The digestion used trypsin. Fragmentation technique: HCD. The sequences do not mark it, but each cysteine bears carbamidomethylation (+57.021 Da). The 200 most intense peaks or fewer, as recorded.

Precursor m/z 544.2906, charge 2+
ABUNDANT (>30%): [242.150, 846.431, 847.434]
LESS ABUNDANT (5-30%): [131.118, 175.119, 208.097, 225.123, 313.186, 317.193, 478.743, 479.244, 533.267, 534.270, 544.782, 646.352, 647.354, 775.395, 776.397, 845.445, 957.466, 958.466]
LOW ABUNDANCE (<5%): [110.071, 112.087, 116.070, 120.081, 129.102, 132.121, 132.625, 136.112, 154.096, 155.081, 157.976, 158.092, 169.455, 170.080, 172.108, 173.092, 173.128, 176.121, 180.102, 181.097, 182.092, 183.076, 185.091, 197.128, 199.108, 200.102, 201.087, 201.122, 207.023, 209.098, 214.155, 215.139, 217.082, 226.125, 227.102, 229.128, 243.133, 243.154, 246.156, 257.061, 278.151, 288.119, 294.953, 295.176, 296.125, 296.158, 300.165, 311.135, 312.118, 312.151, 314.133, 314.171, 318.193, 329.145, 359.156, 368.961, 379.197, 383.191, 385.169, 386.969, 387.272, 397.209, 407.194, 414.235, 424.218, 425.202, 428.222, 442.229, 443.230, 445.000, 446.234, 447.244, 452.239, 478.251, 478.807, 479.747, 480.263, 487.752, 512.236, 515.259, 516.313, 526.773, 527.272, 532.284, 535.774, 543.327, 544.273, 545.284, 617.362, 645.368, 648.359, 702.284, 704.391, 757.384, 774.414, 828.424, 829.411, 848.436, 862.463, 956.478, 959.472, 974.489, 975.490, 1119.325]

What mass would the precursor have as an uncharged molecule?
1086.567 Da [(m/z − 1.00728) × 2].

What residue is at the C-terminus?
Arginine (R).

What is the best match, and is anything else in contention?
{"LQAEISQ[Deamidated]AAR": 0.99}

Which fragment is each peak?
* 112.087 = imm(R-17)
* 158.092 = y1-17
* 172.108 = internal QA-28
* 173.092 = internal AE-28
* 173.128 = internal IS-28
* 175.119 = y1
* 176.121 = y1 isotope
* 183.076 = internal AE-18
* 200.102 = internal QA
* 201.087 = internal AE
* 201.122 = internal IS
* 214.155 = a2
* 215.139 = internal EI-28
* 217.082 = internal SQ[Deamidated]
* 225.123 = b2-17
* 226.125 = b2-17 isotope
* 229.128 = y2-17
* 242.150 = b2
* 243.133 = internal EI
* 243.154 = b2 isotope
* 246.156 = y2
* 288.119 = internal SQ[Deamidated]A
* 295.176 = b3-18
* 296.158 = b3-17
* 300.165 = y3-17
* 311.135 = internal QAE-18
* 313.186 = b3
* 314.171 = internal AEI
* 317.193 = y3
* 318.193 = y3 isotope
* 329.145 = internal QAE
* 359.156 = internal SQ[Deamidated]AA
* 379.197 = y7-18^2
* 414.235 = a4
* 424.218 = b4-18
* 425.202 = b4-17
* 428.222 = y4-18
* 442.229 = b4
* 443.230 = b4 isotope
* 446.234 = y4
* 478.743 = y9-18^2
* 479.244 = y9-18^2 isotope
* 479.747 = y9-18^2 2nd isotope
* 487.752 = y9^2
* 515.259 = y5-18
* 533.267 = y5
* 534.270 = y5 isotope
* 535.774 = prec-17^2
* 646.352 = y6
* 647.354 = y6 isotope
* 648.359 = y6 2nd isotope
* 757.384 = y7-18
* 775.395 = y7
* 776.397 = y7 isotope
* 828.424 = y8-18
* 829.411 = y8-17
* 846.431 = y8
* 847.434 = y8 isotope
* 848.436 = y8 2nd isotope
* 956.478 = y9-18
* 957.466 = y9-17
* 958.466 = y9-17 isotope
* 959.472 = y9-17 2nd isotope
* 974.489 = y9
* 975.490 = y9 isotope

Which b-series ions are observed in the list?
b2, b3 and b4.

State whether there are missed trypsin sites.
Zero missed sites.

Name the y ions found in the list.
y1, y2, y3, y4, y5, y6, y7, y8 and y9.